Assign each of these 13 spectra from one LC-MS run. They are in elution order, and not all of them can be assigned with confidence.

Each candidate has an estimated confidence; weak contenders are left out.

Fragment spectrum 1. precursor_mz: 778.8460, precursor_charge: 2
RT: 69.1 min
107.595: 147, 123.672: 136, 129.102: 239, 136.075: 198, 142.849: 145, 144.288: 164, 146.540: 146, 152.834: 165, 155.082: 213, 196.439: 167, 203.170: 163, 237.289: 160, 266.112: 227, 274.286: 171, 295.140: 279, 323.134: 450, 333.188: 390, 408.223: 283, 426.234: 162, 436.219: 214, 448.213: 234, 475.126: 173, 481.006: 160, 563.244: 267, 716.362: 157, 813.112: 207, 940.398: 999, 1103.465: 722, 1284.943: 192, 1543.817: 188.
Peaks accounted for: 940.398 (y8); 1103.465 (y9); 323.134 (b4-H2O); 333.188 (y3); 563.244 (y5); 448.213 (y4); 266.112 (b3-H2O); 436.219 (b5-H2O); 155.082 (int(GP)); 136.075 (imm(Y))
Ranked matches:
* EGPGLYYVDDN(deam)GTR (90%)
Modifications: deamidation on N11; Theoretical neutral mass: 1555.6791 Da; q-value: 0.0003; Protein: Proteasome subunit beta (PSMB8, A0A671XE65); Measured neutral mass: 1555.677 Da

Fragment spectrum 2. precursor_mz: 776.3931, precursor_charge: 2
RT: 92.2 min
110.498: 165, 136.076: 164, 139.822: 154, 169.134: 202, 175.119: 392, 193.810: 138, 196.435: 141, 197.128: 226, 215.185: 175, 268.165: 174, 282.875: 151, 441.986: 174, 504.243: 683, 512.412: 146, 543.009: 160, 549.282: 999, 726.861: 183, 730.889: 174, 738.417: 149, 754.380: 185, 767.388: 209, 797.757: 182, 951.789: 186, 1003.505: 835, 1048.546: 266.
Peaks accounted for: 549.282 (y4); 1003.505 (b10); 504.243 (b5); 175.119 (y1); 1048.546 (y9); 197.128 (b2); 767.388 (parent-H2O^2+); 169.134 (a2); 726.861 (y13^2+); 268.165 (int(PVA))
Ranked matches:
* VPVADVSVVDLTC(cam)R, carrying a sodium ion in place of a proton (+21.982 Da) at an undetermined site (40%)
* none of these (60%)
Measured neutral mass: 1550.772 Da

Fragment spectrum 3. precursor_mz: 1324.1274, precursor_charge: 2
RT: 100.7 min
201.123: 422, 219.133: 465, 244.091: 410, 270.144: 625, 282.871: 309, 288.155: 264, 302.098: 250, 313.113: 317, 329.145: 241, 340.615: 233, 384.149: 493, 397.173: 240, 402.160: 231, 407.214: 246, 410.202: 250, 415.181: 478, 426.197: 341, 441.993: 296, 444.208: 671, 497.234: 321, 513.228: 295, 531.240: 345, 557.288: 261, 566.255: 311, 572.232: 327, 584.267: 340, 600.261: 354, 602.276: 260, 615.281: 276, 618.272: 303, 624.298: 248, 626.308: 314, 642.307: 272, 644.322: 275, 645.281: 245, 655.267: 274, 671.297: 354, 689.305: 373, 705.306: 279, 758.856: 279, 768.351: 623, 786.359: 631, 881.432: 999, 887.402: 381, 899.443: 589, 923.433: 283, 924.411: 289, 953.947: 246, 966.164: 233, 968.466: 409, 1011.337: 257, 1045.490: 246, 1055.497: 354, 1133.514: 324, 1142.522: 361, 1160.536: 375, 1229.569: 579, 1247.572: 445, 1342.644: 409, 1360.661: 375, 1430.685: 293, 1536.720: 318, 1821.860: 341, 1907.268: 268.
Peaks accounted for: 881.432 (b10-H2O); 786.359 (b9); 270.144 (int(SIS-H2O)); 768.351 (b9-H2O); 899.443 (b10); 1229.569 (b14-H2O); 415.181 (int(LDGE)); 219.133 (y2); 1247.572 (b14); 201.123 (y2-H2O); 244.091 (int(GEG)); 968.466 (b11-H2O); 1342.644 (b15-H2O); 1160.536 (b13); 1360.661 (b15); 1142.522 (b13-H2O); 1055.497 (b12-H2O); 1821.860 (b20); 642.307 (b7); 288.155 (int(SIS)); 302.098 (int(DGE)); 624.298 (b7-H2O); 407.214 (y4)
Ranked matches:
* LLDGEGGGSISSSSLSSSSLSSSSASTVT (90%)
Modifications: none; Theoretical neutral mass: 2646.2356 Da; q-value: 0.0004; Protein: Keratin, type I cytoskeletal 13-like (LOC115575999, A0A671WEC4); Measured neutral mass: 2646.240 Da

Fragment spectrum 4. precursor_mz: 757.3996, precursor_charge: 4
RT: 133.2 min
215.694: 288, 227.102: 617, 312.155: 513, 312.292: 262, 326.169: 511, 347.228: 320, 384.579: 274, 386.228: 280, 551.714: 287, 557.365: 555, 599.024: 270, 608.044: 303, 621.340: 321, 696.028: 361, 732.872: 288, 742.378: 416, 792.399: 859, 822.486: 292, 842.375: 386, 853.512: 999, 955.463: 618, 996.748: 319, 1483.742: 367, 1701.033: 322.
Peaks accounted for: 792.399 (b8); 955.463 (y10); 742.378 (y15^2+); 842.375 (y9); 1483.742 (y15); 621.340 (b6)
Ranked matches:
* HIADLAGNTELVLPVPAFNVIN(deam)GGSHAGNK (40%)
* HIADLAGNTELVLPVPAFNVINGGSHAGN(deam)K (10%)
* none of these (50%)
Too few site-determining ions to place the modification firmly.
Measured neutral mass: 3025.569 Da

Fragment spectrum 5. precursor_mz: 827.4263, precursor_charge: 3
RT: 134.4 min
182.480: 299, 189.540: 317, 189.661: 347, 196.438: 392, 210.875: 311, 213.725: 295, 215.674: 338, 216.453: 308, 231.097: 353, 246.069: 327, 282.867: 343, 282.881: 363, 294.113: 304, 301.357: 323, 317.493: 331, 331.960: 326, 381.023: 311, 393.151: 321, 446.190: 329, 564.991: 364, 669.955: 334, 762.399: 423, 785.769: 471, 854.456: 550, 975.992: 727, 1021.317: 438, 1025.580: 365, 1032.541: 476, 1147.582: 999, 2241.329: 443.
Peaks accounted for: 1147.582 (y20^2+); 975.992 (y17^2+); 854.456 (y15^2+); 1032.541 (y18^2+); 762.399 (y13^2+)
Ranked matches:
* SVTELNEALSNEERN(deam)LLSVAYK (30%)
* SVTELNEALSN(deam)EERNLLSVAYK (25%)
* none of these (45%)
Too few site-determining ions to place the modification firmly.
Measured neutral mass: 2479.257 Da

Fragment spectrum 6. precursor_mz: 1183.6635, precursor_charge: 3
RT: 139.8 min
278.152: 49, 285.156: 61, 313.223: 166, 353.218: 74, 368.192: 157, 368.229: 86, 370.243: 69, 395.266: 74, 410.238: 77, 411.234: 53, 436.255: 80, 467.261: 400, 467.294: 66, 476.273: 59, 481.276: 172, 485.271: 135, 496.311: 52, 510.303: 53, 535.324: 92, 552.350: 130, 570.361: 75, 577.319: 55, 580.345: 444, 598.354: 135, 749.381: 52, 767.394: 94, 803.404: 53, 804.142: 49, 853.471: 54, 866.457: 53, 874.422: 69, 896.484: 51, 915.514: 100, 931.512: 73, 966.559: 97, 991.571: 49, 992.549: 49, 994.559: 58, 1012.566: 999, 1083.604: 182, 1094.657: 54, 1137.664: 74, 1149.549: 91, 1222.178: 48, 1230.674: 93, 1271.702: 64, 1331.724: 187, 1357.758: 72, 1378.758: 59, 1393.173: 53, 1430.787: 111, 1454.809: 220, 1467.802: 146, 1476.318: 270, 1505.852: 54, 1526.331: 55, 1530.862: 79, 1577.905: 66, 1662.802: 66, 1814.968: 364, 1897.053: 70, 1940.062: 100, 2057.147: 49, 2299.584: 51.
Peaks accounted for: 1012.566 (y9); 580.345 (b7-H2O); 1814.968 (y17); 1476.318 (y28^2+); 1331.724 (y12); 1083.604 (y10); 481.276 (b6-H2O); 1467.802 (y28-NH3^2+); 598.354 (b7); 1430.787 (y13); 915.514 (y8); 1230.674 (y11); 436.255 (int(PPQL)); 570.361 (a7); 353.218 (int(VPVG)); 1357.758 (b28-NH3^2+); 285.156 (int(GGIG)); 476.273 (y4); 994.559 (y9-H2O); 577.319 (y5); 510.303 (int(PVGR(cit)V)); 411.234 (int(PVGR(cit)))
Ranked matches:
* IGGIGTVPVGR(cit)VETGVLKPGMVVTFAPPQLTTEVK (90%)
Modifications: citrullination on R11; Theoretical neutral mass: 3547.9688 Da; Measured neutral mass: 3547.969 Da

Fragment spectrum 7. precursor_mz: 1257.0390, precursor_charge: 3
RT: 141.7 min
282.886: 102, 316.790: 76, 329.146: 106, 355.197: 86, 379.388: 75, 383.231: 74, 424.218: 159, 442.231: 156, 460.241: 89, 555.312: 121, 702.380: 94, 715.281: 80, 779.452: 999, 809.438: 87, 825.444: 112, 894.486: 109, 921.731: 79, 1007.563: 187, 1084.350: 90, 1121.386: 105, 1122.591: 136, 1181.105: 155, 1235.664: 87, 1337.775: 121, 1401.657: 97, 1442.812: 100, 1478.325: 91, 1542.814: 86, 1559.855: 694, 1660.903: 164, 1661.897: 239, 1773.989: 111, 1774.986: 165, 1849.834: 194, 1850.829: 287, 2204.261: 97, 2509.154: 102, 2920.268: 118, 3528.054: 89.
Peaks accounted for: 779.452 (y7); 1559.855 (y14); 1661.897 (y15 13C); 1007.563 (y9); 1774.986 (y16 13C); 1660.903 (y15); 442.231 (b5-H2O); 1122.591 (y10); 555.312 (b6-H2O); 825.444 (b9-H2O); 1773.989 (y16); 894.486 (y8); 460.241 (b5); 383.231 (int(APIT))
Ranked matches:
* ISTGTIQAAPITAVTVNRSLLTPLNIDIDPTVHAVR at M+1 (85%)
* none of these (15%)
Modifications: none; Theoretical neutral mass: 3767.0945 Da; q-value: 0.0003; Protein: Intermediate filament protein ON3-like (LOC115585627, A0A671YCQ4); Measured neutral mass: 3768.095 Da (M+1 peak)

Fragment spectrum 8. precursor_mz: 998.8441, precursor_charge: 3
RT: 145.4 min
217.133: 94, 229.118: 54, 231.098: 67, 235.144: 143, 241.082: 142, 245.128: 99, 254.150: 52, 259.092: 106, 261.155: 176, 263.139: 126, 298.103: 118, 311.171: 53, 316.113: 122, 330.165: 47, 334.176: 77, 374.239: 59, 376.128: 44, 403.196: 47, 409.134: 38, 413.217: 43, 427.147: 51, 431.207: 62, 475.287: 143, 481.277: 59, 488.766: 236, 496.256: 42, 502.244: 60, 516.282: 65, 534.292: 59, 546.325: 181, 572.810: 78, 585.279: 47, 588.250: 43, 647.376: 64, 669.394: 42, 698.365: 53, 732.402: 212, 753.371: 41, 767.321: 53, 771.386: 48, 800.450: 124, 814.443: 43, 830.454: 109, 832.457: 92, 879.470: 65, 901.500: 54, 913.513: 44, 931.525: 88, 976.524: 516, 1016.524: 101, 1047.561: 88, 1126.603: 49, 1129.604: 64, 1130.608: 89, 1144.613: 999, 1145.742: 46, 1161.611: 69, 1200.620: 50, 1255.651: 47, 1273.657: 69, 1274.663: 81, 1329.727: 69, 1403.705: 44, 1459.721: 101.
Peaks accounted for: 261.155 (b2); 800.450 (y8); 1016.524 (y10); 1130.608 (y11 13C); 1329.727 (y13); 1129.604 (y11); 901.500 (y9)
Ranked matches:
* FIC(cam)SQM(ox)PNEVLQSISIIDTPGILSGEK at M+2 (40%)
* FIC(cam)SQMP(ox)NEVLQSISIIDTPGILSGEK at M+2 (20%)
* none of these (40%)
Too few site-determining ions to place the modification firmly.
Measured neutral mass: 2993.510 Da (M+2 peak)

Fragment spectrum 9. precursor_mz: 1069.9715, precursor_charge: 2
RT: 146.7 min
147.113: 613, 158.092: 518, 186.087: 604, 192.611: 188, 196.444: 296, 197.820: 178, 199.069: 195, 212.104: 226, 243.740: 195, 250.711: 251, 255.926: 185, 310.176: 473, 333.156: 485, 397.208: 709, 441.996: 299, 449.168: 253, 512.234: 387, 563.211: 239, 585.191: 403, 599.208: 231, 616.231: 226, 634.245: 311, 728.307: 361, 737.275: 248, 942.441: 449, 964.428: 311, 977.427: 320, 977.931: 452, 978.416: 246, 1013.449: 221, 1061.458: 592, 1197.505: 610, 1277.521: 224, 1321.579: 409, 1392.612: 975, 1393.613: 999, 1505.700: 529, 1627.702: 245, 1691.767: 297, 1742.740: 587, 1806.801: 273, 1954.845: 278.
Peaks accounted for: 1393.613 (b13-H2O); 1392.612 (y12); 397.208 (y3); 147.113 (y1); 1197.505 (b11); 186.087 (b2); 1061.458 (parent-NH3^2+); 1742.740 (b16); 1505.700 (y13); 158.092 (a2); 333.156 (b3); 310.176 (y2); 977.931 (y17^2+ 13C); 942.441 (y8); 1321.579 (y11); 512.234 (y4); 728.307 (y6); 977.427 (y17^2+); 634.245 (b6); 1691.767 (y15); 1806.801 (y16); 449.168 (int(AFDD)); 1627.702 (b15); 563.211 (b5); 616.231 (b6-H2O)
Ranked matches:
* NAFDDAIAELDTLSEDSYK plus a sodium ion in place of a proton (+21.982 Da), site not determined (90%)
Protein: Tyrosine 3-monooxygenase/tryptophan 5-monooxygenase activation protein, beta polypeptide like (LOC115567184, A0A671V5M6); Measured neutral mass: 2137.928 Da

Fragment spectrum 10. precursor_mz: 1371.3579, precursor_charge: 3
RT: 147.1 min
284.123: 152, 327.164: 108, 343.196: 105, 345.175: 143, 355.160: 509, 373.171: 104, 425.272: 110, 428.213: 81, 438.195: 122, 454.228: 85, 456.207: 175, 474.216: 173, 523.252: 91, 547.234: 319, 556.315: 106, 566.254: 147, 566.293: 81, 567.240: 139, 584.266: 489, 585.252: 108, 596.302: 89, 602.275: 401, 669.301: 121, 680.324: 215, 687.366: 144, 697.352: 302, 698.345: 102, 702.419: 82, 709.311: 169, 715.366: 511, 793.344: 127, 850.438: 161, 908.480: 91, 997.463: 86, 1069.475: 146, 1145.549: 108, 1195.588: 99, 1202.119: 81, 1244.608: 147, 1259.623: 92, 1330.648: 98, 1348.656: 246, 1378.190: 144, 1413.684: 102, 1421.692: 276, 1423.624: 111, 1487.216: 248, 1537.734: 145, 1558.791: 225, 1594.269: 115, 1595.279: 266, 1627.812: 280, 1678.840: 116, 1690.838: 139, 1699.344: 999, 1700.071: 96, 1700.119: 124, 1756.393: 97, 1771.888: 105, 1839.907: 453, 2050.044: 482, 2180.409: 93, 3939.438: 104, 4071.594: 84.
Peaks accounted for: 1699.344 (y30^2+); 715.366 (b7); 355.160 (b4-H2O); 584.266 (b6-H2O); 2050.044 (y18); 1839.907 (y16); 602.275 (b6); 697.352 (b7-H2O); 1627.812 (y14); 1421.692 (y25^2+); 1487.216 (y26^2+); 1558.791 (b29-NH3^2+); 456.207 (b5-H2O); 474.216 (b5); 850.438 (y7); 1537.734 (y27^2+); 687.366 (a7); 345.175 (a4); 1690.838 (y30-NH3^2+); 1594.269 (y28^2+); 425.272 (int(PILT)); 585.252 (b6-NH3); 556.315 (int(PILTM)); 343.196 (int(ITQ)); 373.171 (b4); 1413.684 (y12); 908.480 (b9-NH3); 566.293 (y4)
Ranked matches:
* N(deam)GSITQIPILTMPNDDITHPIPDLTGYITEGQVYIDR (90%)
Modifications: deamidation on N1; Theoretical neutral mass: 4111.0460 Da; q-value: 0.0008; Protein: Vacuolar proton pump subunit B (atp6v1ba, A0A671UUQ6); Measured neutral mass: 4111.052 Da

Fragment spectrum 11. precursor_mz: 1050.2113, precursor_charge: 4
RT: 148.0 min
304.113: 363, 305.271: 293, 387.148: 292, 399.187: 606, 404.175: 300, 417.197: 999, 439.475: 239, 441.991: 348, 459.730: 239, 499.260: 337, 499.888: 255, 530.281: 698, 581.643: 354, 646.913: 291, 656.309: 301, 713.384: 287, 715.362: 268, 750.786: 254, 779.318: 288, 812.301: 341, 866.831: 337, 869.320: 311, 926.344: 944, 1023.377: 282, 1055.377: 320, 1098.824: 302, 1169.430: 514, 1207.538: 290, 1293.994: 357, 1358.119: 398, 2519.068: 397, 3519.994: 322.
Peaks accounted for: 417.197 (b4); 926.344 (y8); 530.281 (b5); 399.187 (b4-H2O); 1169.430 (y11); 304.113 (b3); 812.301 (y6); 499.260 (int(LRDN)); 1055.377 (y9); 869.320 (y7); 404.175 (y3); 387.148 (y3-NH3)
Ranked matches:
* DSTLIMQLLRDNLTLWTSDHAC(cam)EEGEGGEGGEEQQEQ plus a sodium ion in place of a proton (+21.982 Da), site not determined (40%)
* none of these (60%)
Measured neutral mass: 4196.816 Da

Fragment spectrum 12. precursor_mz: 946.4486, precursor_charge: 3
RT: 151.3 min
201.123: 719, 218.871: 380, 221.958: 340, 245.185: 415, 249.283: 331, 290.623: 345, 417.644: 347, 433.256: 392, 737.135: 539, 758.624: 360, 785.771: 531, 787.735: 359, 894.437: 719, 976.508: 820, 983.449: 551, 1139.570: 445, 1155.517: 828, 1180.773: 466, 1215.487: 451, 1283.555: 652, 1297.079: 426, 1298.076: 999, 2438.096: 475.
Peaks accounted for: 976.508 (b8); 1283.555 (y11); 983.449 (b16^2+); 1139.570 (b9); 1297.079 (b22^2+); 245.185 (y2)
Ranked matches:
* TLRDIETFYNTTVEEMPMNVADLL with a sodium ion in place of a proton (+21.982 Da); the site is not settled (40%)
* none of these (60%)
Measured neutral mass: 2836.324 Da

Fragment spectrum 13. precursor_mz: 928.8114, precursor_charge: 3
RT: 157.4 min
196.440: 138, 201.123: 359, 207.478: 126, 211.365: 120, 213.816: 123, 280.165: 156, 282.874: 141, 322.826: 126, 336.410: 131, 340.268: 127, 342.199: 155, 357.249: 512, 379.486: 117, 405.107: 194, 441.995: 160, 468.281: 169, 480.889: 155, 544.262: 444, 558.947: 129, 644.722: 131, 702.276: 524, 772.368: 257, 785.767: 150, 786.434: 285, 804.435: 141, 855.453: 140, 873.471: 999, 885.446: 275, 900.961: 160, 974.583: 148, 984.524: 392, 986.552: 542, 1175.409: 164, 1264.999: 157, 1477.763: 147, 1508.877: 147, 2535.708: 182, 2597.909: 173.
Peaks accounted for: 873.471 (y8); 986.552 (y9); 702.276 (int(PSLC(cam)ED)); 357.249 (y3); 544.262 (b5); 984.524 (b9); 201.123 (a2); 786.434 (y7); 772.368 (b7); 405.107 (int(C(cam)ED)); 468.281 (y4-NH3); 900.961 (y16^2+); 342.199 (int(DLI)); 855.453 (y8-H2O)
Ranked matches:
* N(deam)LSDLIDLVPSLC(cam)EDLLSSVDQPLK (85%)
* none of these (15%)
Modifications: deamidation on N1 and carbamidomethylation on C13; Theoretical neutral mass: 2783.4150 Da; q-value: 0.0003; Protein: F-actin-capping protein subunit beta (CAPZB, A0A671TJJ0); Measured neutral mass: 2783.412 Da

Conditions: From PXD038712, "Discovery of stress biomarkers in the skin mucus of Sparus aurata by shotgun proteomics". The biological material was derived from Sparus aurata. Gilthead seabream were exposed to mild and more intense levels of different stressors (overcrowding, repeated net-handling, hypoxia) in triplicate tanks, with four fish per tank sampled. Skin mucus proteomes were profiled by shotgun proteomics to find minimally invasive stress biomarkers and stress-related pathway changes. Sample details: material: skin mucus; treatment: hypoxia. The digesting enzyme was trypsin. The instrument used was Q Exactive.